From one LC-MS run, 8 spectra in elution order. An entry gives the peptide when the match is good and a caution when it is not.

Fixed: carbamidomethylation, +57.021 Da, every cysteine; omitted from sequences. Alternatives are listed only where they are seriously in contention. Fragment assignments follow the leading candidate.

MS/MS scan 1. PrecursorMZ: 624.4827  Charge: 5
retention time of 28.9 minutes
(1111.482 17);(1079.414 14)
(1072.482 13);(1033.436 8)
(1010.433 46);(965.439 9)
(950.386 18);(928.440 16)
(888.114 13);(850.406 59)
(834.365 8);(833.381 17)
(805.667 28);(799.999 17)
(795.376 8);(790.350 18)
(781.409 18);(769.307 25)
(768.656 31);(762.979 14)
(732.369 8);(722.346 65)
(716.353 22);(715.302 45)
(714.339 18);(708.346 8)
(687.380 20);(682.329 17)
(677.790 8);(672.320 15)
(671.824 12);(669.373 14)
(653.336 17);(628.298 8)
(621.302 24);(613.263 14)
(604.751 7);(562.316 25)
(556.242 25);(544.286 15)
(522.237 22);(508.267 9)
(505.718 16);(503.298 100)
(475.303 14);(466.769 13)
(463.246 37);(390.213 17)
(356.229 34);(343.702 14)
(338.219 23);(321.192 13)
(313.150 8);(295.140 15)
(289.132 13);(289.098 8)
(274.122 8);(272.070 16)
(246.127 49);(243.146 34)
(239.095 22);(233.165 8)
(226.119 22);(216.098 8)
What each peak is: [(216.10, "int SQ"), (226.12, "b2-17"), (243.15, "b2"), (289.10, "int QC"), (289.13, "int CK"), (295.14, "int PSQ-18"), (313.15, "int PSQ"), (338.22, "b3-18"), (356.23, "b3"), (463.25, "y3"), (475.30, "a4"), (503.30, "b4"), (505.72, "y7^2+"), (556.24, "y8^2+"), (562.32, "y4"), (604.75, "y9-17^2+"), (613.26, "y9^2+"), (669.37, "b6-18"), (677.79, "y10^2+"), (687.38, "b6"), (715.30, "y17^3+"), (722.35, "y5"), (768.66, "y18^3+"), (833.38, "y6-17"), (850.41, "y6"), (1010.43, "y7"), (1111.48, "y8")]
Proposed peptide: NKLFPSQCGANREFDENTCQCVCKR, probability 0.99

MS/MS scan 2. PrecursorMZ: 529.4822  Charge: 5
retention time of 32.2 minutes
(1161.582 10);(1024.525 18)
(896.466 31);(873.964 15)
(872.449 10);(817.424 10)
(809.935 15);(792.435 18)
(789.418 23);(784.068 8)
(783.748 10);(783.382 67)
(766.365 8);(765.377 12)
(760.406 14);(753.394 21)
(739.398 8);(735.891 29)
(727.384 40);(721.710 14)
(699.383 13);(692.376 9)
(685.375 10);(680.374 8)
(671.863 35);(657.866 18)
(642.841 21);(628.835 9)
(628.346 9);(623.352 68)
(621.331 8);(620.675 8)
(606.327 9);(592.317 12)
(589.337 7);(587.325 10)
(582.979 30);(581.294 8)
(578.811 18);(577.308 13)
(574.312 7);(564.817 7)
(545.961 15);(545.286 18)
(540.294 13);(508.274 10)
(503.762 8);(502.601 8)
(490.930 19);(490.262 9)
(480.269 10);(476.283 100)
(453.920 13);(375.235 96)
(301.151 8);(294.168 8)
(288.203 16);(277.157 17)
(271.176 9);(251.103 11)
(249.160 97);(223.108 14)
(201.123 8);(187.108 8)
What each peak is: [(187.11, "int SV"), (201.12, "int SL"), (223.11, "int YS-28"), (249.16, "a2"), (251.10, "int YS"), (271.18, "y2-17"), (277.16, "b2"), (288.20, "y2"), (294.17, "int HR"), (375.24, "y3"), (476.28, "y4"), (480.27, "int SVHR"), (503.76, "y8-18^2+"), (540.29, "b13^3+"), (581.29, "y9^2+"), (582.98, "b14^3+"), (606.33, "y5-17"), (620.68, "b15^3+"), (623.35, "y5"), (628.84, "y10-18^2+"), (727.38, "y17^3+"), (760.41, "y18^3+"), (765.38, "y6-18"), (783.38, "y6"), (789.42, "y19^3+"), (809.94, "b13^2+"), (873.96, "b14^2+"), (896.47, "y7"), (1024.53, "y8"), (1161.58, "y9")]
Proposed peptide: LYSVHRPVKQCIHQLCFTSLR at M+1, probability 0.90

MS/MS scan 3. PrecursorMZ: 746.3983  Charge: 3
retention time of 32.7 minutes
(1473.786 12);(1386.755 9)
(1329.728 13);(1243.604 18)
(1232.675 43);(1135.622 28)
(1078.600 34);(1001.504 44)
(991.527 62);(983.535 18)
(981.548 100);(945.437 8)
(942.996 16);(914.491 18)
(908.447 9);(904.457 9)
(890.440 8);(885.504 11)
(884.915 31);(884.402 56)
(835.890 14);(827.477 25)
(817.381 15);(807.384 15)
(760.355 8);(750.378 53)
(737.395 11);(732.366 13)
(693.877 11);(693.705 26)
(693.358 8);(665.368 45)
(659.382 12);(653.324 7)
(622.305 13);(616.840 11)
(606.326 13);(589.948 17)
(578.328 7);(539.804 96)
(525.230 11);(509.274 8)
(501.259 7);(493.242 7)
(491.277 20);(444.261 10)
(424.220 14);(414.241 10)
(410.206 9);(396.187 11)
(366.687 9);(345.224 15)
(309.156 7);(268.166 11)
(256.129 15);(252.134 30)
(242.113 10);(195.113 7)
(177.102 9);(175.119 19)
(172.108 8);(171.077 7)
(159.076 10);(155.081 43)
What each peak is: [(155.08, "int GP"), (159.08, "b2"), (175.12, "y1"), (195.11, "int PP"), (242.11, "int GPS"), (252.13, "int GPP"), (256.13, "b3"), (309.16, "int GPPG"), (345.22, "y3"), (396.19, "int PGPSG"), (410.21, "b5"), (414.24, "y8^2+"), (491.28, "y10^2+"), (493.24, "int PPGPSG"), (509.27, "int PGPSGI"), (539.80, "y11^2+"), (616.84, "y13^2+"), (659.38, "y6"), (665.37, "y14^2+"), (693.71, "y23^3+"), (693.88, "y15^2+"), (737.40, "y16^2+"), (827.48, "y8"), (890.44, "b11-18"), (908.45, "b11"), (914.49, "y20^2+"), (943.00, "y21^2+"), (981.55, "y10"), (991.53, "y22^2+"), (1078.60, "y11"), (1135.62, "y12"), (1232.68, "y13"), (1329.73, "y14"), (1386.76, "y15"), (1473.79, "y16")]
Proposed peptide: TGPPGPSGISGPPGPPGPAGKEGLR, probability 0.90

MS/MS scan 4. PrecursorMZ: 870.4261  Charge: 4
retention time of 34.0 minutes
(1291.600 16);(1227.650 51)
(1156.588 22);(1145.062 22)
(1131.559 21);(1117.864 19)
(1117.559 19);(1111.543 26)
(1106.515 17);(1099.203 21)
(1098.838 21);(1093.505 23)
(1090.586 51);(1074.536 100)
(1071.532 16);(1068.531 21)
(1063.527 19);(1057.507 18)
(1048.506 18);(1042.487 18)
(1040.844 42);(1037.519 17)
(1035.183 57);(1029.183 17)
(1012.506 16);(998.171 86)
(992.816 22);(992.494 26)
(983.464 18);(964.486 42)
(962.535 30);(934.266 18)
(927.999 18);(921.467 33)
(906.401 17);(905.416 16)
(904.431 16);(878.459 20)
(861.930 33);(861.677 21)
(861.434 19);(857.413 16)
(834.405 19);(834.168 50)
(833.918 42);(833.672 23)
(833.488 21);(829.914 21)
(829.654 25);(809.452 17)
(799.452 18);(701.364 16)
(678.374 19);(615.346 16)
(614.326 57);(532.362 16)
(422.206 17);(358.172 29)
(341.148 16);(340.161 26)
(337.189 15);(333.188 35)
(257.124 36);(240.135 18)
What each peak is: [(257.12, "b3"), (340.16, "b4-18"), (341.15, "b4-17"), (358.17, "b4"), (532.36, "y4"), (614.33, "y10^2+"), (678.37, "y11^2+"), (799.45, "y13^2+"), (833.49, "y7"), (928.00, "y15^2+"), (962.54, "y8"), (1090.59, "y9"), (1117.56, "y27^3+"), (1227.65, "y10")]
Proposed peptide: GAQTQTEEEMTRYVQELQ(deam)KHQETAEKTKR, probability 0.65 / GAQTQTEEEMTRYVQ(deam)ELQKHQETAEKTKR, probability 0.20
The fragments leave the site open.

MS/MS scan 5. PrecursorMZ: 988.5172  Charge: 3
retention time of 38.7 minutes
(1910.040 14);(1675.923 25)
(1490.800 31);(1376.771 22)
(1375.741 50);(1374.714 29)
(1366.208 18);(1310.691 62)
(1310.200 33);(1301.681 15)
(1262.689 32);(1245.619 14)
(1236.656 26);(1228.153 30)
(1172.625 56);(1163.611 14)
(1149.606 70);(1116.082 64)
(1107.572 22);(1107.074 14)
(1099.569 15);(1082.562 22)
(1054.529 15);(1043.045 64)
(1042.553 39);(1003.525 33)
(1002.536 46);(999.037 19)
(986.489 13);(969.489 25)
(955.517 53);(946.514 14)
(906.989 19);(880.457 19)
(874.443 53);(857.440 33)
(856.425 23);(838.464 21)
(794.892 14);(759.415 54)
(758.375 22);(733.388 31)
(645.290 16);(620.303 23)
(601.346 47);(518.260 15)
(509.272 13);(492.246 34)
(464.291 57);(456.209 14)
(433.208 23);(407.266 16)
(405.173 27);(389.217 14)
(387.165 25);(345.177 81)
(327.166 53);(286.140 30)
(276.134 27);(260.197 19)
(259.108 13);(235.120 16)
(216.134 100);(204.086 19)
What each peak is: [(216.13, "b2"), (235.12, "int PH"), (260.20, "y2"), (276.13, "int FQ"), (327.17, "b3-18"), (345.18, "b3"), (389.22, "int FQL"), (407.27, "y3"), (464.29, "y4"), (492.25, "b4"), (518.26, "int EFQL"), (601.35, "y5"), (620.30, "b5"), (733.39, "b6"), (759.42, "y7"), (794.89, "b14^2+"), (838.46, "y15^2+"), (856.43, "y8-18"), (874.44, "y8"), (880.46, "b7"), (906.99, "y16^2+"), (946.51, "y17-18^2+"), (955.52, "y17^2+"), (999.04, "y18^2+"), (1002.54, "y9"), (1042.55, "y19^2+"), (1043.05, "y19^2+ iso1"), (1054.53, "b9"), (1107.07, "y20-18^2+"), (1107.57, "y20-17^2+"), (1116.08, "y20^2+"), (1149.61, "y10"), (1163.61, "y21-18^2+"), (1172.63, "y21^2+"), (1228.15, "y22-17^2+"), (1236.66, "y22^2+"), (1262.69, "y11"), (1301.68, "y23-17^2+"), (1310.20, "y23^2+"), (1310.69, "y23^2+ iso1"), (1366.21, "y24-17^2+"), (1374.71, "y24^2+"), (1490.80, "y13"), (1675.92, "y15"), (1910.04, "y17")]
Proposed peptide: SKEFQLFSSPHGKDLLFKDSAHGFLK, probability 0.99

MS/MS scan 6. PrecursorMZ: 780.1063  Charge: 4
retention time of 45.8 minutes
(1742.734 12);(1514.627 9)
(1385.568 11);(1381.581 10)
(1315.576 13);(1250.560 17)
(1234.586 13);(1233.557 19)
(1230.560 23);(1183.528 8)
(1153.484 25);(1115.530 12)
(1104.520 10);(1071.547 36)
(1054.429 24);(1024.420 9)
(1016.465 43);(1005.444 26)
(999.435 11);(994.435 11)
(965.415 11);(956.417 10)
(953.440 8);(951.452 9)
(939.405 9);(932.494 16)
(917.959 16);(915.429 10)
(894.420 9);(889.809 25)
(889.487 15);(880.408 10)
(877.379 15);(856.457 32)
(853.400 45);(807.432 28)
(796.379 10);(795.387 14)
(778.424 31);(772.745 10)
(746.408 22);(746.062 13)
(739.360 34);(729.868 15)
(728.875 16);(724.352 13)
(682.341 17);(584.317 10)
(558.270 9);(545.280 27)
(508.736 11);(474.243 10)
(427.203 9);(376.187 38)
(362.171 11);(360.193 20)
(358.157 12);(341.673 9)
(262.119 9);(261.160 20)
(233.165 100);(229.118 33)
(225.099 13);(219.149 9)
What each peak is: [(229.12, "int ID"), (233.17, "a2"), (261.16, "b2"), (341.67, "y6^2+"), (362.17, "int DFV"), (376.19, "b3"), (427.20, "y8^2+"), (474.24, "y4"), (508.74, "y9^2+"), (545.28, "y5"), (558.27, "y10^2+"), (682.34, "y6"), (739.36, "y7"), (853.40, "y8"), (999.44, "y9-17"), (1016.47, "y9"), (1115.53, "y10"), (1230.56, "y11"), (1250.56, "y21^2+")]
Proposed peptide: FIDLESDNLCRYDFVDVYNGHANGQR, probability 0.99

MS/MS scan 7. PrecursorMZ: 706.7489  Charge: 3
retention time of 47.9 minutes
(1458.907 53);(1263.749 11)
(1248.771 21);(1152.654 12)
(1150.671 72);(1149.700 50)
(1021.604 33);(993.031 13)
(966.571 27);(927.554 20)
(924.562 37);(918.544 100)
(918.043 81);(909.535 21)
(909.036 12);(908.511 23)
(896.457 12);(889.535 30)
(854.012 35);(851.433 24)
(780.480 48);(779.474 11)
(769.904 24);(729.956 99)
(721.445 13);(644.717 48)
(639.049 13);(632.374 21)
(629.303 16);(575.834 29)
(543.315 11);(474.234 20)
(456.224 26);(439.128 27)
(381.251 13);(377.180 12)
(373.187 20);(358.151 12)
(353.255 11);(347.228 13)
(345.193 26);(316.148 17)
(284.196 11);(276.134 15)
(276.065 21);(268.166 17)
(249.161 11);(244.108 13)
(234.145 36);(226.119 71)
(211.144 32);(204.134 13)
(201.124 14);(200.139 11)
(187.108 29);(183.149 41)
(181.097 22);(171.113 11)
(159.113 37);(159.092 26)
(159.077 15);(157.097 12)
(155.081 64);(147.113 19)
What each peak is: [(147.11, "y1"), (159.11, "a2"), (187.11, "b2"), (226.12, "int PGA"), (234.15, "y2"), (276.13, "int GAF"), (347.23, "y3"), (373.19, "int PGAF"), (377.18, "int GAFT"), (474.23, "int PGAFT"), (644.72, "y17^3+"), (721.45, "y12-17^2+"), (729.96, "y12^2+"), (779.47, "y6"), (780.48, "y13^2+"), (854.01, "y14^2+"), (889.54, "y15^2+"), (909.04, "y16-18^2+"), (909.54, "y16-17^2+"), (918.04, "y16^2+"), (918.54, "y16^2+ iso1"), (966.57, "y17^2+"), (1021.60, "y8"), (1149.70, "y9"), (1248.77, "y10"), (1458.91, "y12")]
Proposed peptide: VSPGAFTPLVKLERLYLSK, probability 0.99

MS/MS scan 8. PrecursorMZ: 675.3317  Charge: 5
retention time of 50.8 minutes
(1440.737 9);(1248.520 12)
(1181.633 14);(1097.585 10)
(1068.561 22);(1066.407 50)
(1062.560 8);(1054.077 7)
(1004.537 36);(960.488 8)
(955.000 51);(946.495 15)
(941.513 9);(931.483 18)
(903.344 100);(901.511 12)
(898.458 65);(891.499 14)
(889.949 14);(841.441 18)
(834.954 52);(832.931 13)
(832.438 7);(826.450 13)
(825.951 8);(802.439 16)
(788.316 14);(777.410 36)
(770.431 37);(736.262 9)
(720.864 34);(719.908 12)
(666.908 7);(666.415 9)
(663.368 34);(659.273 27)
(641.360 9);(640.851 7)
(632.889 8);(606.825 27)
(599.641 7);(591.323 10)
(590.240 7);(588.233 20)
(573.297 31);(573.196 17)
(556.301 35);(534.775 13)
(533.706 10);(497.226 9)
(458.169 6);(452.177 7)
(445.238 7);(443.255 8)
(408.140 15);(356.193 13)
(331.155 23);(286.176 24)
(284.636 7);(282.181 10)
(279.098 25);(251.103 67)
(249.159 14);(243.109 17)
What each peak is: [(243.11, "int NQ"), (251.10, "int DY-28"), (279.10, "int DY"), (286.18, "int SVV"), (331.16, "b2"), (356.19, "int LNQ"), (408.14, "int EDY"), (452.18, "b7^2+"), (458.17, "int PCAE"), (533.71, "b8^2+"), (534.78, "y9^2+"), (573.20, "int PCAED"), (573.30, "y5"), (588.23, "b4"), (590.24, "b9^2+"), (591.32, "y10^2+"), (640.85, "y11^2+"), (659.27, "b5"), (720.86, "y12^2+"), (736.26, "int PCAEDY"), (777.41, "y13^2+"), (788.32, "b6"), (802.44, "y7"), (832.44, "y14-18^2+"), (832.93, "y14-17^2+"), (841.44, "y14^2+"), (889.95, "y15-17^2+"), (898.46, "y15^2+"), (903.34, "b7"), (931.48, "y8"), (946.50, "y16-17^2+"), (955.00, "y16^2+"), (1004.54, "y17^2+"), (1054.08, "y18^2+"), (1066.41, "b8"), (1097.59, "y19^2+"), (1181.63, "y10"), (1248.52, "b10-18"), (1440.74, "y12")]
Proposed peptide: (carb)-RMPCAEDYLSVVLNQLCVLHEKTPVSDR, probability 0.90

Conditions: The sample was taken from Homo sapiens. Proteolysis was carried out with trypsin. The method of fragmentation was HCD.